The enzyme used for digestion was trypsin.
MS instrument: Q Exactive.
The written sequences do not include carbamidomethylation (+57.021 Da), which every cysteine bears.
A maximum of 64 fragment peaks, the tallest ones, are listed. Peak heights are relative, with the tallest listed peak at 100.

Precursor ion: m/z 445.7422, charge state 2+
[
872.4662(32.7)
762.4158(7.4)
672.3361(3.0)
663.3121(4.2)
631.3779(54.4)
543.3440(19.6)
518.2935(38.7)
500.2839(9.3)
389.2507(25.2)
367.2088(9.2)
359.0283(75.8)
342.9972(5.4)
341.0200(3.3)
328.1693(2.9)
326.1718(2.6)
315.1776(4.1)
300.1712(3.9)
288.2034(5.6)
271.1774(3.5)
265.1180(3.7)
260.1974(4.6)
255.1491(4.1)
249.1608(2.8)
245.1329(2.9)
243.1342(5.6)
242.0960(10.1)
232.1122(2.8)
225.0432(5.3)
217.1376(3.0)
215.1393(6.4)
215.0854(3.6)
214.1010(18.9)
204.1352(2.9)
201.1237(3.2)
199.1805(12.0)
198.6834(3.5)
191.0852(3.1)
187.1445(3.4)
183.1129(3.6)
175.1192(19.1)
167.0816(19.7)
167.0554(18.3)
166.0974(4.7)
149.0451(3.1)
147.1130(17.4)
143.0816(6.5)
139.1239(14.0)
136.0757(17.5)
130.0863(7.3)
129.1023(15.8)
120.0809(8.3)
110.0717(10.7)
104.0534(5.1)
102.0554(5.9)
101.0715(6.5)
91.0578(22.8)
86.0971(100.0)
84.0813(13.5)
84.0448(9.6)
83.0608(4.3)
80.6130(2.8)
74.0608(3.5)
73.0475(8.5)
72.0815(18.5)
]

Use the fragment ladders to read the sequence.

Precursor: m/z 445.7422; charge: 2+; neutral mass: 889.470 Da.

y ladder (C-terminus first), start = water + proton (19.018):
y1 175.1192: +156.1014 = R
y2 288.2034: +113.0842 = L/I
y3 389.2507: +101.0473 = T
y4 518.2935: +129.0428 = E
y5 631.3779: +113.0844 = L/I
y6 762.4158: +131.0379 = M
Remaining mass between the last y ion and MH+: 128.06 = Q

Calculated mass 889.469 Da; matched peptide QMLETLR. The masses do not tell L from I, so that choice is not read from the ladders.

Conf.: 0.99
Ion assignments:
- immonium T, 74.0608
- immonium E-H2O, 84.0448
- immonium L/I, 86.0971
- a(1), 101.0715
- immonium E, 102.0554
- immonium M, 104.0534
- y(1), 175.1192
- a(2), 232.1122
- b(2)-H2O, 242.0960
- y(2)-NH3, 271.1774
- y(2), 288.2034
- y(3), 389.2507
- y(4)-H2O, 500.2839
- y(4), 518.2935
- y(5), 631.3779
- y(6), 762.4158